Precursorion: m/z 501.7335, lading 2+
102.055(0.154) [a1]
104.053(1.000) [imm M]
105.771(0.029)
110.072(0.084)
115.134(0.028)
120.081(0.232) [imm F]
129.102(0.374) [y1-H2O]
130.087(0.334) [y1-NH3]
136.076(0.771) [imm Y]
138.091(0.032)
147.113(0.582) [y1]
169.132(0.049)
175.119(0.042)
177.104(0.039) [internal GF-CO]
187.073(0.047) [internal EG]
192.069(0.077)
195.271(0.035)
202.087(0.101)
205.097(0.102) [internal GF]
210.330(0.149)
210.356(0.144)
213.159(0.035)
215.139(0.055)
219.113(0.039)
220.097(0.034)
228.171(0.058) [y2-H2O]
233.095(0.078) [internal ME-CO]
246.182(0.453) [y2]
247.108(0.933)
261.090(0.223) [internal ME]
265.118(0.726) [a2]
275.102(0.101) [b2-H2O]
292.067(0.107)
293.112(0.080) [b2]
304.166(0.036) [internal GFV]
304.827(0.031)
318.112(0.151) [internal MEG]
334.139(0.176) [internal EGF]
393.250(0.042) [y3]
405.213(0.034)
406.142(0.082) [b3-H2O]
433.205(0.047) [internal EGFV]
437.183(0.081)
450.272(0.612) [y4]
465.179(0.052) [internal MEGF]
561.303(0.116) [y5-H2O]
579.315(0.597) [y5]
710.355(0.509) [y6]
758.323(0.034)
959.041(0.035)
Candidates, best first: {"EYMEGFVK": "very strong, 99%"}
Molecular formula: C46H67N9O14S
Theoretical neutral mass: 1001.4528 Da
Mass error: -0.4 ppm
Bond coverage: 6 of 7
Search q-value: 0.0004
Protein match: Leucine--tRNA ligase (leuS, P36430)
Species: Bacillus subtilis
Precursor neutral mass: 1001.452 Da
Residues whose order the peaks leave open: E1-Y2

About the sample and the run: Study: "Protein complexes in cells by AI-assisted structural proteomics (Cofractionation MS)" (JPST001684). The origin of the sample is Bacillus subtilis subsp. subtilis str. 168. The sample: strain: 168. The digestion used trypsin. The mass spectrometer was Q Exactive.